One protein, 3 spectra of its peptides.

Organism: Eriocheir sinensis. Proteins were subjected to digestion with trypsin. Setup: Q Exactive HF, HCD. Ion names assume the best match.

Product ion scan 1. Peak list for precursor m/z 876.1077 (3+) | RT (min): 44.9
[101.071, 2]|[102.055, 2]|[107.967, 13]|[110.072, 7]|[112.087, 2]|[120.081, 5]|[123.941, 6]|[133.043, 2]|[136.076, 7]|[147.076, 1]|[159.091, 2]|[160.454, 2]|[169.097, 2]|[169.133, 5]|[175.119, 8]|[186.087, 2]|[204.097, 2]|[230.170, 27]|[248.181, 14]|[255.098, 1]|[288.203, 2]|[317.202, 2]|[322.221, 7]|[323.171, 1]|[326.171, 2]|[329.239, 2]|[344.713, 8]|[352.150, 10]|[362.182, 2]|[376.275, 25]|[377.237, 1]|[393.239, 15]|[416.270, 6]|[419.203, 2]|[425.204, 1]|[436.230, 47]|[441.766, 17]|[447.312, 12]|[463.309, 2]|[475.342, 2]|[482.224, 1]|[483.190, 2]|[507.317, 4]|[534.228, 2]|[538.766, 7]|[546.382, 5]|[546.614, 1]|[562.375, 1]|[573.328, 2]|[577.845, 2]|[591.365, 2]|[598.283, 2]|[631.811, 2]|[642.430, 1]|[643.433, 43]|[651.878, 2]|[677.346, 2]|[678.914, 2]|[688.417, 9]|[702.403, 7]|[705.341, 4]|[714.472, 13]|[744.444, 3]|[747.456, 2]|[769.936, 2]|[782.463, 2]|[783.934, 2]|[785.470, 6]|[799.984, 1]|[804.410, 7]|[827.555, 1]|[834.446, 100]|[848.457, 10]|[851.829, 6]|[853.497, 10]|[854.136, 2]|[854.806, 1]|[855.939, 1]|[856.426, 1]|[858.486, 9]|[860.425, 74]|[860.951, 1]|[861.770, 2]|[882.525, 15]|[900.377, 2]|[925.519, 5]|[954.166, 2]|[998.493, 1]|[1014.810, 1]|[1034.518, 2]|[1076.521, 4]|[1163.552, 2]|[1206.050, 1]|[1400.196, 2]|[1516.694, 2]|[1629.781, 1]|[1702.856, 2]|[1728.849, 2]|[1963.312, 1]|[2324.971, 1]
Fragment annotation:
376.28 → y1
447.31 → y2
546.38 → y3
643.43 → y4
322.22 → y4^2+
714.47 → y5
827.56 → y6
705.34 → b4
804.41 → b5
1076.52 → b8
1163.55 → b9
317.20 → a1
677.35 → a4
133.04 → immonium C(cam)
230.17 → tag ion
Hits:
1) (tmt)-DM(ox)NVVSNASC(cam)TTNC(cam)LAPVAK(tmt) (prob. 99%)

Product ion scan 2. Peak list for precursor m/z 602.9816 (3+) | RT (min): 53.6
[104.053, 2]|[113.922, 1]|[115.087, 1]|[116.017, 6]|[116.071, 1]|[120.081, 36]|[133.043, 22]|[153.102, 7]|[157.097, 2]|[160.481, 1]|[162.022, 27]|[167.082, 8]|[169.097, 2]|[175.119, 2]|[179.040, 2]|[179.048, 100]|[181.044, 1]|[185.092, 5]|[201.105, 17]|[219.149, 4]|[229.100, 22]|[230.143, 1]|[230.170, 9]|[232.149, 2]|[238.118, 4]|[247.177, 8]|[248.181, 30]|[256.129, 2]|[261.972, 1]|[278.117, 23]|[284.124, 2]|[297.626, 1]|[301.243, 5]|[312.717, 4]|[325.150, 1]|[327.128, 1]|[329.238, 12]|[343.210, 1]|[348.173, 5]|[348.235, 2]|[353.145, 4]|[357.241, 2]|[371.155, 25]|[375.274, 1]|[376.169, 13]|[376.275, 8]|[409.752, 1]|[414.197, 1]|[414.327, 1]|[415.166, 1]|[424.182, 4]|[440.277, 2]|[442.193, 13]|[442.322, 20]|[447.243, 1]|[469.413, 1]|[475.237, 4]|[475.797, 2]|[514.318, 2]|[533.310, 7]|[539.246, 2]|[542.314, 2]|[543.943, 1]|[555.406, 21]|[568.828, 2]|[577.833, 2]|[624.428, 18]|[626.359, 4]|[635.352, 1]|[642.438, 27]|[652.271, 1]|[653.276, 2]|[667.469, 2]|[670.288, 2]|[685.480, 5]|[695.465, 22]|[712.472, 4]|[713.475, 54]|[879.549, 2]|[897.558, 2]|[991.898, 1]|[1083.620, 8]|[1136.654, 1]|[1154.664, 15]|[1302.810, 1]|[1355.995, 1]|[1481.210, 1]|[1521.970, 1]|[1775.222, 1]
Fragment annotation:
179.05 → y1
278.12 → y2
653.28 → y5
329.24 → b1
442.32 → b2
555.41 → b3
642.44 → b4
713.48 → b5
897.56 → b7
1083.62 → b9
1154.66 → b10
624.43 → b4-18
695.47 → b5-18
879.55 → b7-18
1136.65 → b10-18
301.24 → a1
414.33 → a2
685.48 → a5
157.10 → internal PS-28
167.08 → internal PS-18
169.10 → internal AP
185.09 → internal PS
201.11 → internal PM-28
229.10 → internal PM
238.12 → internal SAP-18
256.13 → internal SAP
284.12 → internal DAP
371.16 → internal PSAD
376.17 → internal PMF
415.17 → internal DAPM
442.19 → internal PSADA
475.24 → internal PMFV
539.25 → internal PSADAP
104.05 → immonium M
120.08 → immonium F
133.04 → immonium C(cam)
230.17 → tag ion
Hits:
1) (tmt)-VIISAPSADAPMFVC(cam) (prob. 99%)

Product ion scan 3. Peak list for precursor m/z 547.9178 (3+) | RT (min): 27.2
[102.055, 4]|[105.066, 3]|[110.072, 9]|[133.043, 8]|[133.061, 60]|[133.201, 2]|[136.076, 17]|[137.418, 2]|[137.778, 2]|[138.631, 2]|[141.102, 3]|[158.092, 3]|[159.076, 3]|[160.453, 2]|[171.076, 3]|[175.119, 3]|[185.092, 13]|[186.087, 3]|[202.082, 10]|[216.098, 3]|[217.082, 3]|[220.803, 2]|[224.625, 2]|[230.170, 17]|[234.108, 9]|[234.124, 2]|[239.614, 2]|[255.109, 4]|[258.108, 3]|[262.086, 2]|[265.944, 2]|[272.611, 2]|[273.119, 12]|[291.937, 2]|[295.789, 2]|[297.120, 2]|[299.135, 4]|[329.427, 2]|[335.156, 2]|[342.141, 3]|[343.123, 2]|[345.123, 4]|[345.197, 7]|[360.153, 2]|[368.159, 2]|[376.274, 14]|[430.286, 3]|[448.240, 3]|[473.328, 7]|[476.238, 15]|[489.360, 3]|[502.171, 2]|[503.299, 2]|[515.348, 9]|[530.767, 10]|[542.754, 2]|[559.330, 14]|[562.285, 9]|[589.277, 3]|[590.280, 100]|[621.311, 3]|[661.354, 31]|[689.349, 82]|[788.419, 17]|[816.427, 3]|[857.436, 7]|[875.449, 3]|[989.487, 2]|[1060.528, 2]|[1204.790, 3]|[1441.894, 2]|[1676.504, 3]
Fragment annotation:
133.06 → y1
234.11 → y2
335.16 → y3
345.20 → b1
476.24 → b2
590.28 → b3
689.35 → b4
788.42 → b5
875.45 → b6
989.49 → b7
1060.53 → b8
216.10 → y2-18
217.08 → y2-17
857.44 → b6-18
448.24 → a2
562.29 → a3
661.35 → a4
158.09 → internal NA-28
159.08 → internal AS
186.09 → internal NA
202.08 → internal SN
255.11 → internal SNA-18
262.09 → internal C(cam)T
273.12 → internal SNA
360.15 → internal SNAS
133.04 → immonium C(cam)
230.17 → tag ion
Hits:
1) (tmt)-DMNVVSNASC(cam)TTN (prob. 99%)

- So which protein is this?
  Glyceraldehyde-3-phosphate dehydrogenase (D7RF64).

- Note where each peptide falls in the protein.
  VIISAPSADAPMFVC (116-130), DMNVVSNASCTTN (140-152), DMNVVSNASCTTNCLAPVAK (140-159).

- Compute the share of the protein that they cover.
  Of the 333 residues in the protein, the peptides cover 35, or 11%.